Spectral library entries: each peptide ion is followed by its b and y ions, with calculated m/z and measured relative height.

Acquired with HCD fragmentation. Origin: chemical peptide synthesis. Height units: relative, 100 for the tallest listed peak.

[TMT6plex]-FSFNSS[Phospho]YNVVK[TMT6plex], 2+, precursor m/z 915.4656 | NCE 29
(376.2757,100%) "y1+"
(377.2386,32%) "b1+"
(464.2707,17%) "b2+"
(475.3441,36%) "y2+"
(574.4125,13%) "y3+"
(611.3391,15%) "b3+"
(688.4555,16%) "y4+"
(725.3820,23%) "b4+"
(1454.6555,9%) "b10+"

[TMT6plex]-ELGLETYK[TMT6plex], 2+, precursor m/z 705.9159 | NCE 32
(359.2128,100%) "b1+"
(376.2757,52%) "y1+"
(472.2969,50%) "b2+"
(529.3184,39%) "b3+"
(539.3391,32%) "y2+"
(640.3867,55%) "y3+"
(642.4024,39%) "b4+"
(769.4293,43%) "y4+"
(771.4450,57%) "b5+"
(872.4927,28%) "b6+"
(882.5134,19%) "y5+"
(939.5349,65%) "y6+"
(1035.5560,16%) "b7+"
(1052.6189,58%) "y7+"

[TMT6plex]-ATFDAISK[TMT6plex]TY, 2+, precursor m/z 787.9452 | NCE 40
(301.2073,51%) "b1+"
(402.2550,32%) "b2+"
(549.3234,10%) "b3+"
(640.3867,12%) "y3+"
(646.8843,7%) "b8++"
(664.3503,100%) "b4+"
(697.4082,3%) "b9++"
(727.4188,28%) "y4+"
(735.3875,48%) "b5+"
(840.5028,8%) "y5+"
(848.4716,19%) "b6+"
(911.5400,19%) "y6+"
(935.5035,8%) "b7+"
(1026.5669,5%) "y7+"
(1173.6353,3%) "y8+"
(1274.6830,4%) "y9+"

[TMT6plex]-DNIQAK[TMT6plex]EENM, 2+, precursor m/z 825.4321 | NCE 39
(150.0583,1%) "y1+"
(264.1013,3%) "y2+"
(345.1971,88%) "b1+"
(459.2401,100%) "b2+"
(564.8425,15%) "b6++"
(572.3242,46%) "b3+"
(629.3638,13%) "b7++"
(693.8851,10%) "b8++"
(700.3827,57%) "b4+"
(750.9066,6%) "b9++"
(771.4199,24%) "b5+"
(879.4443,12%) "y5+"
(950.4814,11%) "y6+"
(1078.5400,6%) "y7+"
(1191.6241,2%) "y8+"
(1305.6670,2%) "y9+"

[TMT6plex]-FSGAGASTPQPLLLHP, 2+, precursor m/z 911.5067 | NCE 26
(253.1295,25%) "y2+"
(366.2136,6%) "y3+"
(377.2386,3%) "b1+"
(464.2707,1%) "b2+"
(479.2976,3%) "y4+"
(592.3292,3%) "b4+"
(649.3507,2%) "b5+"
(689.4344,4%) "y6+"
(720.3878,5%) "b6+"
(807.4199,3%) "b7+"
(853.9750,100%) "b15++"
(908.4675,19%) "b8+"
(914.5458,3%) "y8+"
(1102.6255,1%) "y10+"
(1133.5789,15%) "b10+"
(1230.6841,1%) "y12+"
(1343.7157,4%) "b12+"
(1445.7747,1%) "y15+"
(1456.7998,6%) "b13+"
(1569.8838,14%) "b14+"